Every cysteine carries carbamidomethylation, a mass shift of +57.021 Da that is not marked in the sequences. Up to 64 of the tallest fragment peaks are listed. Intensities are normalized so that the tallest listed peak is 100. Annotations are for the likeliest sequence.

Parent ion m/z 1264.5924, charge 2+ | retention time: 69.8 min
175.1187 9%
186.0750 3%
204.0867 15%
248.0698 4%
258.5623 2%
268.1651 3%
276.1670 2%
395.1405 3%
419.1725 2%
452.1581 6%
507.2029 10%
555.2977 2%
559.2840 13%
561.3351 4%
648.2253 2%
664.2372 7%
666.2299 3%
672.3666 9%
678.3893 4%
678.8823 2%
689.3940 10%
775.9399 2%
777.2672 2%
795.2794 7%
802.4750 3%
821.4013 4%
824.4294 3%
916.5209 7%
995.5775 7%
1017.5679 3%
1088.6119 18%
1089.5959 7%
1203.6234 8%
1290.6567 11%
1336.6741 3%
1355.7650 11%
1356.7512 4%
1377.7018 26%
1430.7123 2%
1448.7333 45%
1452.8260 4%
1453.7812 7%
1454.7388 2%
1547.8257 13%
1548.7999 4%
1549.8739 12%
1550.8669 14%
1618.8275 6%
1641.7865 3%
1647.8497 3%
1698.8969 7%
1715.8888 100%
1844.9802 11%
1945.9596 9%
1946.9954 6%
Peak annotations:
| m/z | ion |
|---|---|
| 175.1187 | y1 +R |
| 561.3351 | y5 |
| 689.3940 | y6 +Q |
| 802.4750 | y7 +I |
| 916.5209 | y8 +N |
| 1017.5679 | y9 +T |
| 1088.6119 | y10 +A |
| 1203.6234 | y11 +D |
| 1290.6567 | y12 +S |
| 1377.7018 | y13 +S |
| 1448.7333 | y14 +A |
| 1547.8257 | y15 +V |
| 1618.8275 | y16 +A |
| 1715.8888 | y17 +P |
| 1945.9596 | y19 +TE |
| 248.0698 | b2 +SC |
| 395.1405 | b3 +F |
| 452.1581 | b4 +G |
| 672.3666 | y6-NH3 |
| 1430.7123 | y14-H2O |
| 1698.8969 | y17-NH3 |
| 666.2299 | b6-H2O |
| 795.2794 | b7-H2O |
| 268.1651 | internal-PAV |
Candidate: SCFGMTEPAVASSDATNIQSSIVR
Certainty: very strong
Mass error: +0.8 ppm | Intensity explained: 65% | Cleavages seen: 18 of 23 | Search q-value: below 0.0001 | Source protein: Acyl-CoA dehydrogenase (DPMN_187919, A0A9D4DPW6) | Residues: 145-168 | Species: Dreissena polymorpha | Measured neutral mass: 2527.170 Da | Order not shown by the fragments: S1-C2, T6-E7, S20-V23

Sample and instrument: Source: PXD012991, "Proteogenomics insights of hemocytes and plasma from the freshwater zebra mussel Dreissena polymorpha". The sample was obtained from Dreissena polymorpha. Digestion: trypsin. For these measurements the instrument was Q Exactive.